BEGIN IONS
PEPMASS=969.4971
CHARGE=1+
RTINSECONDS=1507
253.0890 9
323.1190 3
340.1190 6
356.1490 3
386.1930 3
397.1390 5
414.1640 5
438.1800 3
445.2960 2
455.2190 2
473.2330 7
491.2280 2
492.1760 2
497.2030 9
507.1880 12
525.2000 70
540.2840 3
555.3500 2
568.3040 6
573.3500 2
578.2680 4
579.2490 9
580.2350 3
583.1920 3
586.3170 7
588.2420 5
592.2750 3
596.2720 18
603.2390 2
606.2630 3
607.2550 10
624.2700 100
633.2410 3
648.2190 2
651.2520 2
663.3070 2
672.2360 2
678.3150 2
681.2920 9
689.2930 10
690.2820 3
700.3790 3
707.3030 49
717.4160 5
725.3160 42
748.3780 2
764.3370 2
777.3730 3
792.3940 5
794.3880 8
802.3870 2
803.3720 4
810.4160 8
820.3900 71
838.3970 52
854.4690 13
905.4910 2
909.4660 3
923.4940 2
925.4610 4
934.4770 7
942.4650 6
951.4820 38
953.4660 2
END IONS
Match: DHSGQVTIL (0.99)
Mods: none
Elemental formula: C41H68N12O15
Bond coverage: 8 of 8
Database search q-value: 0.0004
Assignments: 624.2700 b6; 820.3900 b8-H2O; 525.2000 b5; 838.3970 b8; 707.3030 b7-H2O; 725.3160 b7; 951.4820 precursor-H2O; 596.2720 a6; 854.4690 y8; 507.1880 b5-H2O; 607.2550 b6-NH3; 497.2030 a5; 253.0890 b2; 340.1190 b3; 717.4160 y7; 397.1390 b4; 700.3790 y7-NH3; 386.1930 int GQVT; 606.2630 b6-H2O; 573.3500 y5; 555.3500 y5-H2O; 445.2960 y4

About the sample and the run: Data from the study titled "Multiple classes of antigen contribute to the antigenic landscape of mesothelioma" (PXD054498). The sample was prepared from Homo sapiens. Sample conditions: material: pleural effusion cells; clinical group: epithelioid malignant pleural mesothelioma; extract: HLA class I peptides (W6/32 immunoprecipitation). No digest: the peptides were measured without adding a protease. The mass spectrometer was Bruker Daltonics timsTOF series.